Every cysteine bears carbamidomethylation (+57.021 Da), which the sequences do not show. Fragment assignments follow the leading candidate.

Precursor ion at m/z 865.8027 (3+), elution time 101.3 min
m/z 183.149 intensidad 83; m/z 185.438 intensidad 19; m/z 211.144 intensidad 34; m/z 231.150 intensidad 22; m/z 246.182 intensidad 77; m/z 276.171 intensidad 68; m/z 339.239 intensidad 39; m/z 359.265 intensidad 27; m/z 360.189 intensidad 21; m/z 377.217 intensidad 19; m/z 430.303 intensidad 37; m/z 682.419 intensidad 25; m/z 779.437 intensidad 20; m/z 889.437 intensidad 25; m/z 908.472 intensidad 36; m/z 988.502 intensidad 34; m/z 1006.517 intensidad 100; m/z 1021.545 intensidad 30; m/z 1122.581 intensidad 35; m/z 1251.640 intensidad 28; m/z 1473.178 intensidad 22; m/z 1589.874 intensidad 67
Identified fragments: 246.182 y2; 359.265 y3; 430.303 y4; 779.437 y7; 908.472 y8; 1021.545 y9; 1251.640 y11; 1589.874 y14; 276.171 b2; 377.217 b3; 360.189 b7^2+; 1006.517 b10; 889.437 b9-H2O; 988.502 b10-H2O; 183.149 int(PI-CO); 211.144 int(PI); 339.239 int(PIK)
Rank 1: KFTGVEGSTVPIKETIESFDAIVK
Est. probability: 90%
Formula: C118H191N27O38 | Precursor error: +0.7 ppm | Intensity explained: 86%

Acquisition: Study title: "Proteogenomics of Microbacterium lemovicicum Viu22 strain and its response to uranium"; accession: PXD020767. The sample under study is from Microbacterium sp. LEw-1055. Shotgun proteomics of the bacterium Microbacterium lemovicicum Viu22 exposed to 10 µM uranyl nitrate versus an untreated control, sampled at 30 min, 4 h and 24 h. Proteins were identified against a database derived from the strain's complete genome. Recorded for this sample: strain: Viu22. Proteins were cut into peptides with trypsin. Mass spectrometer: Q Exactive HF.